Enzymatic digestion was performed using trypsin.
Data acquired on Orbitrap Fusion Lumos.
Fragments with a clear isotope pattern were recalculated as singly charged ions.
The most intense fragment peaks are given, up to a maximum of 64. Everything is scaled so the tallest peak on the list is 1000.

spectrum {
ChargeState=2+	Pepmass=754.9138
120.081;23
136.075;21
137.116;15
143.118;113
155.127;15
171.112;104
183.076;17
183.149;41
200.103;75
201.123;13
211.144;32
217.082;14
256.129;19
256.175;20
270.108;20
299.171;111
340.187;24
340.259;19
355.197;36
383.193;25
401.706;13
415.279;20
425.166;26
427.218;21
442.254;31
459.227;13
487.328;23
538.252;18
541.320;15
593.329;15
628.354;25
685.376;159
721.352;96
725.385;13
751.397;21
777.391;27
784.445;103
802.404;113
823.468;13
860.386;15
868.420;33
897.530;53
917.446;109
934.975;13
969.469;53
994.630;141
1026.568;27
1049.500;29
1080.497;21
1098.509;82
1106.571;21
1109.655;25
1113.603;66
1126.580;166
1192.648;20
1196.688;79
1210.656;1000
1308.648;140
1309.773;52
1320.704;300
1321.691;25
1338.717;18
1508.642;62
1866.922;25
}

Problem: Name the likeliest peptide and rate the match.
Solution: AVQPSELVGSVWTK[Label:13C(6)15N(2)], secure

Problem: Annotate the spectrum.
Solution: 137.12 (y1-18); 143.12 (a2); 155.13 (y1); 171.11 (b2); 217.08 (internal SE); 256.18 (y2); 299.17 (b3); 427.22 (internal PSEL); 442.25 (y3); 541.32 (y4); 628.35 (y5); 685.38 (y6); 725.39 (b7); 784.45 (y7); 897.53 (y8); 1026.57 (y9); 1113.60 (y10); 1192.65 (y11-18); 1210.66 (y11); 1320.70 (y12-18); 1321.69 (y12-17); 1338.72 (y12)

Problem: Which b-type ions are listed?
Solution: b2, b3 and b7.

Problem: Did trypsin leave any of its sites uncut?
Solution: It has none.

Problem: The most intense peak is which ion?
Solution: m/z 1210.656 is identified as y11, representing the last 11 residues (PSELVGSVWTK), charge 1+.

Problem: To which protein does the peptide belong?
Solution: Son of sevenless homolog 1 (SOS1, Q07889), residues 798 to 811.